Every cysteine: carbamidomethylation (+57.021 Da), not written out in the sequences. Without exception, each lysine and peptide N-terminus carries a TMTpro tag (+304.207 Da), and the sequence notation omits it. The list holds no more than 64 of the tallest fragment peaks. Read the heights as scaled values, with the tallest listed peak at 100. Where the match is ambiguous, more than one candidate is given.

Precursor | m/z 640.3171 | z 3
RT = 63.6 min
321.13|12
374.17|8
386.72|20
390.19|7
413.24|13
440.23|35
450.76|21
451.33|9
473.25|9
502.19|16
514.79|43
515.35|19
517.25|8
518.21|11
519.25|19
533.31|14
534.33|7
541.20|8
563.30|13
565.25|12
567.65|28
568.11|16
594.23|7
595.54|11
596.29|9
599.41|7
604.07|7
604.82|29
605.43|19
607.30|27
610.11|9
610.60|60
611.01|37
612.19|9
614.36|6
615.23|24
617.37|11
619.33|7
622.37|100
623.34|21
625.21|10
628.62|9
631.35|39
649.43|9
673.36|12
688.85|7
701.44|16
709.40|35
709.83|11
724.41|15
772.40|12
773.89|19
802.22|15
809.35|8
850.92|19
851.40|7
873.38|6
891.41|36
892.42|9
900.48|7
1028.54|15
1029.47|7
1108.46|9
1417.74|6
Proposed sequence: DLPAAQQPEYPDAEA (very likely)
Modified residues: only the fixed ones | Protein: Phospho-2-dehydro-3-deoxyheptonate aldolase (KY5_2099c, A0A291Q6K7) | Location: 52-66 | Peptide ends: one end was not made by the enzyme | Order not fixed by the main ion series: D1-L2, P3-A4, E9-Y10, P11-A13, E14-A15
Fragment ions:
321.13|12 = ?
374.17|8 = ?
386.72|20 = ?
390.19|7 = ?
413.24|13 = ?
440.23|35 = ?
450.76|21 = ?
451.33|9 = ?
473.25|9 = ?
502.19|16 = y(5)
514.79|43 = b(7) 2+
515.35|19 = ?
517.25|8 = ?
518.21|11 = ?
519.25|19 = ?
533.31|14 = b(2)
534.33|7 = ?
541.20|8 = ?
563.30|13 = b(8) 2+
565.25|12 = ?
567.65|28 = ?
568.11|16 = ?
594.23|7 = ?
595.54|11 = ?
596.29|9 = ?
599.41|7 = ?
604.07|7 = ?
604.82|29 = ?
605.43|19 = ?
607.30|27 = ?
610.11|9 = ?
610.60|60 = ?
611.01|37 = ?
612.19|9 = ?
614.36|6 = ?
615.23|24 = ?
617.37|11 = ?
619.33|7 = ?
622.37|100 = ?
623.34|21 = ?
625.21|10 = ?
628.62|9 = ?
631.35|39 = ?
649.43|9 = ?
673.36|12 = ?
688.85|7 = ?
701.44|16 = b(4)
709.40|35 = b(10) 2+
709.83|11 = ?
724.41|15 = ?
772.40|12 = b(5)
773.89|19 = ?
802.22|15 = ?
809.35|8 = ?
850.92|19 = b(13) 2+
851.40|7 = ?
873.38|6 = y(8)-H2O
891.41|36 = y(8)
892.42|9 = y(8) isotope
900.48|7 = b(6)
1028.54|15 = b(7)
1029.47|7 = b(7) isotope
1108.46|9 = ?
1417.74|6 = b(10)

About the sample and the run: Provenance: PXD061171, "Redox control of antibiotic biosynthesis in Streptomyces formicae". The specimen is from Streptomyces formicae. Recorded for this sample: material: whole-cell biomass; medium: SFM agar; time: 5 days growth. Digestion was done with trypsin. Mass spectrometer Orbitrap Eclipse, fragmentation CID. Low-resolution MS/MS; allow 0.5 m/z on fragment masses.